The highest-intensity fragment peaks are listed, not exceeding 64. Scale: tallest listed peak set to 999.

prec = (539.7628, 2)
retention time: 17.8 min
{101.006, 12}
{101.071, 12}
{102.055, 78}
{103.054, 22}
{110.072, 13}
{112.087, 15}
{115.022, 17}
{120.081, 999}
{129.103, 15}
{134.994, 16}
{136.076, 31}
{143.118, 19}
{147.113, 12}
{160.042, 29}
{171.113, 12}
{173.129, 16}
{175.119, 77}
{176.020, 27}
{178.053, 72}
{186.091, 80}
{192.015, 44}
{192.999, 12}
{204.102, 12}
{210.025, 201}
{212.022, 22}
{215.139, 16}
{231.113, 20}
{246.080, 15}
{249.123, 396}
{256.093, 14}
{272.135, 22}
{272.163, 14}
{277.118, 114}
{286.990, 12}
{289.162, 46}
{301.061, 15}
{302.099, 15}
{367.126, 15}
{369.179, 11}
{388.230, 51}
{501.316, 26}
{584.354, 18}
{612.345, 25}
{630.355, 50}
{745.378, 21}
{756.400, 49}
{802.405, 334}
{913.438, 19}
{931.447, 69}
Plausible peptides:
1) FEGDT[Formyl]LVNR (confidence 90%)
Mods: formylation on T5
Molecular formula: C46H71N13O17
Theoretical neutral mass: 1077.5091 Da
Cleavages seen: 8 of 8
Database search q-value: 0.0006
Protein's organism: Aequorea victoria
Residues the ladder does not order: none
Ion assignments:
  175.119 y1
  289.162 y2
  388.230 y3
  501.316 y4
  630.355 y5
  745.378 y6
  802.405 y7
  931.447 y8
  277.118 b2
  272.135 y2-NH3
  612.345 y5-H2O
  913.438 y8-H2O
  249.123 a2
  302.099 internal EGD
  102.055 imm. E
  112.087 imm. R-NH3
  120.081 imm. F

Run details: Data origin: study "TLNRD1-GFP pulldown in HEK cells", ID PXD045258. Species: Homo sapiens. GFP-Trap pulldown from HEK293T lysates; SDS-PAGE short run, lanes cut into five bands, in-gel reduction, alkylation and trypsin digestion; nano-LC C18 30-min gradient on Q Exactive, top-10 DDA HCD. Peptides were generated by digestion with trypsin. Setup: Orbitrap Fusion Lumos, HCD.